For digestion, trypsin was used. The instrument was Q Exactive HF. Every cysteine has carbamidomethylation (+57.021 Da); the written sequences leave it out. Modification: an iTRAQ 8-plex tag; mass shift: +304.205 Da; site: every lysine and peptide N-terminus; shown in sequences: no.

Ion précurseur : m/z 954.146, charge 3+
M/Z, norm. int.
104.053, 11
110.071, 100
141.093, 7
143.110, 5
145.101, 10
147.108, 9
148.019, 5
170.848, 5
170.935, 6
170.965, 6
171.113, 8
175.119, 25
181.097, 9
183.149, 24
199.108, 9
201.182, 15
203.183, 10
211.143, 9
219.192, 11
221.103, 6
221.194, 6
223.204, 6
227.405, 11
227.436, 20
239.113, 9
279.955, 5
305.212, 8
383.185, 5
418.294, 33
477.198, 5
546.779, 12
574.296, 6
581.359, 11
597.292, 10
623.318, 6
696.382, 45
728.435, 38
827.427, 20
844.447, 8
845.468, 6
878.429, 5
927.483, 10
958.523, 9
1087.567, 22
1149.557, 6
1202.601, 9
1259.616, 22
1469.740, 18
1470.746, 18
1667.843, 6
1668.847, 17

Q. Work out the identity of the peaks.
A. imm. M at 104.053, imm. H at 110.071, int IG at 171.113, y1 at 175.119, int TP-H2O at 181.097, int PI-CO at 183.149, int TP at 199.108, int PI at 211.143, int HT-H2O at 221.103, int HT at 239.113, tag ion at 305.212, b1 at 418.294, b6 2+ at 546.779, b2 at 581.359, b7 2+ at 597.292, b3 at 696.382, y6 at 728.435, b4 at 827.427, b13-H2O 2+ at 878.429, y8 at 958.523, y9 at 1087.567, y10 at 1202.601, y11 at 1259.616, y13 at 1469.740, b10-H2O at 1470.746, y15 at 1667.843

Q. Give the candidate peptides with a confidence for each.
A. LYDMQHTPTPIGDETEPTIIER (confidence 99%)